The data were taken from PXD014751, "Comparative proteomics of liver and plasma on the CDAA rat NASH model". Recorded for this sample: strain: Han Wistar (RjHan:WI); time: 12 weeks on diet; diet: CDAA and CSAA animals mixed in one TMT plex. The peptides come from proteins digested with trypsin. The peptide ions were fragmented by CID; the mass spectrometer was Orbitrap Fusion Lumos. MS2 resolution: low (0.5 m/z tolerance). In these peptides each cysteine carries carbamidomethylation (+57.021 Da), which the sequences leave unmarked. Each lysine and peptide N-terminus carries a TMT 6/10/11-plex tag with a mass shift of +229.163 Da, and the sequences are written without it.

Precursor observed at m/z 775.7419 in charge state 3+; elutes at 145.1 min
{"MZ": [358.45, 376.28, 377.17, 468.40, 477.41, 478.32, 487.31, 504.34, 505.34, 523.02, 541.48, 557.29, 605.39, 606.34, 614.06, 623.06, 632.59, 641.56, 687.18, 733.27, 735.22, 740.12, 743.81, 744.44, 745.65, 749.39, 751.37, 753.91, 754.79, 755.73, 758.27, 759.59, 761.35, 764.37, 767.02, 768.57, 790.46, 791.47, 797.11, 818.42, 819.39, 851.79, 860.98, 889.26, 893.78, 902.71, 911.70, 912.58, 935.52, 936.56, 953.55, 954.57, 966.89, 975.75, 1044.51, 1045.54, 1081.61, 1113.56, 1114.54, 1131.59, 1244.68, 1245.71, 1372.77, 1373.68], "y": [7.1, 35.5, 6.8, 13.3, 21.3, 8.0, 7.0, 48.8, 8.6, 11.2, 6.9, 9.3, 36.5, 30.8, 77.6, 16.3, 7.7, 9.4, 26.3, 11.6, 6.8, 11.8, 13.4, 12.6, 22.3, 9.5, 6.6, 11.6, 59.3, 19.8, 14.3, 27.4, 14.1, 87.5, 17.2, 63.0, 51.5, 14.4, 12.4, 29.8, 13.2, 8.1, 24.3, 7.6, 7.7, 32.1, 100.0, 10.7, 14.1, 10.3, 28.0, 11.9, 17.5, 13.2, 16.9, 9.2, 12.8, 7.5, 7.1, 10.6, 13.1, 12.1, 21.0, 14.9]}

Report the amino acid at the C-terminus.
Lysine, K.

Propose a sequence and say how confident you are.
TFQPDPESLQYGQTQK, 99%

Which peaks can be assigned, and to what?
b14++ 911.70
b9-H2O++ 614.06
b11++ 768.57
y11++ 754.79
y5+ 790.46
y2+ 504.34
y3+ 605.39
y1+ 376.28
b14-H2O++ 902.71
b5+ 818.42
y6+ 953.55
b11-H2O++ 759.59
b10++ 687.18
y6++ 477.41
b10+ 1372.77
b7+ 1044.51
b9++ 623.06
b10+ isotope 1373.68
y5+ isotope 791.47
y6-H2O+ 935.52
b5+ isotope 819.39
b15++ 975.75
b9+ 1244.68
y7+ 1081.61
b12++ 797.11
b9+ isotope 1245.71
y6+ isotope 954.57
b8+ 1131.59
y6-H2O+ isotope 936.56
y9++ 641.56
b8-H2O++ 557.29
b7+ isotope 1045.54
y2+ isotope 505.34
b2+ 478.32
y9-H2O++ 632.59
b8-H2O+ 1113.56
y2-NH3+ 487.31
y7++ 541.48
y1+ isotope 377.17

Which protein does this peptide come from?
2-oxoisovalerate dehydrogenase subunit beta, mitochondrial (Bckdhb, P35738), residues 53 to 68.